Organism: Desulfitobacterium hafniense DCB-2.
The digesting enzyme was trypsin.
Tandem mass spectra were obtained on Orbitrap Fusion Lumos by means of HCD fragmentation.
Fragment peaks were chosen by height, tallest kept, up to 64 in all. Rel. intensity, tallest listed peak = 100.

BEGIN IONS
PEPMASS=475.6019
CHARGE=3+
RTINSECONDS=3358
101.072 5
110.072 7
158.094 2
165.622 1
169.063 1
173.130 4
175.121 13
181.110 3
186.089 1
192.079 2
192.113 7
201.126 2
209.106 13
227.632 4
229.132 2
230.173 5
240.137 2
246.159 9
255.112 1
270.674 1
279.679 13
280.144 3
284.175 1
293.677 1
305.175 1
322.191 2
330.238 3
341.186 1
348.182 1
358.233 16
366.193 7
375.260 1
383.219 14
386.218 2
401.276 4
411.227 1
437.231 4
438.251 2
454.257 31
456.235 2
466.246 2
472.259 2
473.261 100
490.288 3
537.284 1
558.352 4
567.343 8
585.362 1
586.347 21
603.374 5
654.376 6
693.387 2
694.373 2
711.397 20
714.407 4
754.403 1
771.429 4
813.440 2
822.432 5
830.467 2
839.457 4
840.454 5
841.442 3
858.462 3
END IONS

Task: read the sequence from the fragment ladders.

The neutral mass calculated from the precursor m/z 475.6019 and charge 3+ is 1423.784 Da.

Reading the y ions from the C-terminus, with water plus a proton (19.018) as the start:
y1 175.121: +156.103 = R
y2 246.159: +71.038 = A
y3 383.219: +137.060 = H
y4 454.257: +71.038 = A
y5 567.343: +113.086 = L/I
y6 654.376: +87.033 = S
y7 711.397: +57.021 = G
y8 839.457: +128.060 = Q
Subtract the last y ion from the whole peptide (MH+): 585.33 = an unread stretch

b ions, from the N-terminus, starting at a proton (1.007):
b1 358.233: +357.226 = Q with the terminal +229.16
b2 473.261: +115.028 = D
b3 586.347: +113.086 = L/I
b4 714.407: +128.060 = Q
b5 771.429: +57.022 = G
b6 858.462: +87.033 = S

Calculated mass 1423.773 Da; matched peptide (+229.16)-QDIQGSIAHAR. Telling L from I takes more than these masses.

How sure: 0.99
Ions assigned: b2 at 473.261, y4 at 454.257, b3 at 586.347, y7 at 711.397, b1 at 358.233, y3 at 383.219, int AH at 209.106, y1 at 175.121, y2 at 246.159, y5 at 567.343, Imm-H at 110.072, y3-NH3 at 366.193, y3^2 at 192.113, y6 at 654.376, y8-NH3 at 822.432, Imm-Q at 101.072, b6-H2O at 840.454, whole tag at 230.173, b5 at 771.429, y4-NH3 at 437.231, a3 at 558.352, y4^2 at 227.632, b4 at 714.407, y8 at 839.457, int SI-CO at 173.130, int AH-CO at 181.110, b6 at 858.462, int AHA at 280.144, a1 at 330.238, b6-NH3 at 841.442, int SI at 201.126, a6 at 830.467, y7-NH3 at 694.373, y1-NH3 at 158.094, int IAH at 322.191, y2-NH3 at 229.132, y7-H2O at 693.387, b2-NH3 at 456.235, y8-H2O^2 at 411.227, b5-NH3 at 754.403, y5^2 at 284.175, int QG at 186.089